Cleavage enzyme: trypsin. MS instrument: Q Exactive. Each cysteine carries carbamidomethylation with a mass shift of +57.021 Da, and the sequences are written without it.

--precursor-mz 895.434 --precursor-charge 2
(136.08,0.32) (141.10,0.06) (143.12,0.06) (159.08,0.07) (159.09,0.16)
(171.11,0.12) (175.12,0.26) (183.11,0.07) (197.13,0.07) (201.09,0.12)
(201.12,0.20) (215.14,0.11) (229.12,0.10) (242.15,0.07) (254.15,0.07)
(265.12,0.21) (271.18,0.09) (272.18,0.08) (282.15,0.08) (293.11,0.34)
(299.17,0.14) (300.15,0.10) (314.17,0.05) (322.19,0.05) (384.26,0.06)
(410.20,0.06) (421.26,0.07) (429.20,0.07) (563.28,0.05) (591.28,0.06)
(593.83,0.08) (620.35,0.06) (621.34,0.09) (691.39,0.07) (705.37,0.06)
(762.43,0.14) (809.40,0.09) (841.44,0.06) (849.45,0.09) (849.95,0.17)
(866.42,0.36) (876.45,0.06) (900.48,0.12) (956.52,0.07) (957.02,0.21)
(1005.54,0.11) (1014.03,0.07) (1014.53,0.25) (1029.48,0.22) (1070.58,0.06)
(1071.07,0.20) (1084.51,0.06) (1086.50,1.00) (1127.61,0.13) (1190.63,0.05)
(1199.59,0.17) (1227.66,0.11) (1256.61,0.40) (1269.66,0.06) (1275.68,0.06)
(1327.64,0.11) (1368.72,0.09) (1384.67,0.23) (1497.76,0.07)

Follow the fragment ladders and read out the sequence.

The precursor appears at m/z 895.434 with charge 2+; its neutral mass is 1788.853 Da.

y ions in order from the C-terminus, measured from water plus a proton (19.018):
y1 175.12: +156.10 = R
y2 322.19: +147.07 = F
y3 421.26: +99.07 = V
y5 621.34: +200.08 = a gap that could be A + E
y7 809.40: +188.06 = a gap that could be G + M, or S + T
y8 866.42: +57.02 = G
y9 1029.48: +163.06 = Y
y10 1086.50: +57.02 = G
y11 1199.59: +113.09 = L/I
y12 1256.61: +57.02 = G
y13 1327.64: +71.03 = A
y14 1384.67: +57.03 = G
y15 1497.76: +113.09 = L/I
Difference between MH+ and the last y ion: 292.10 = a gap that could be E + Y

Reading from the N-terminal end, the b series starts at a proton (1.007):
b2 293.11: +292.10 = a gap that could be E + Y
b ion 591.28: +298.17 = an unassigned stretch

From these steps alone: [292.10]LGAGLGYG[188.06][200.08]VFR. Leu and Ile weigh the same, so both are written L.

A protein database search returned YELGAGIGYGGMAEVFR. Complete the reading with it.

The gap of 292.10 is YE, calculated 292.106.
The gap of 188.06 is GM, calculated 188.062.
The gap of 200.08 is AE, calculated 200.080.
Total: 1788.851 Da calculated, 1788.853 Da from the precursor.

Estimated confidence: 0.99
Explained peaks: y1 175.12, y2 322.19, y3 421.26, y5 621.34, y7 809.40, y8 866.42, y9 1029.48, y10 1086.50, y11 1199.59, y12 1256.61, y13 1327.64, y14 1384.67, y15 1497.76, b2 293.11, b6 591.28, a2 265.12, a6 563.28, int(LG-28) 143.12, int(LG) 171.11, int(AE) 201.09, int(EV-28) 201.12, int(EV) 229.12, int(LGA) 242.15, int(ELG-18) 282.15, int(LGAG) 299.17, int(ELG) 300.15, imm Y 136.08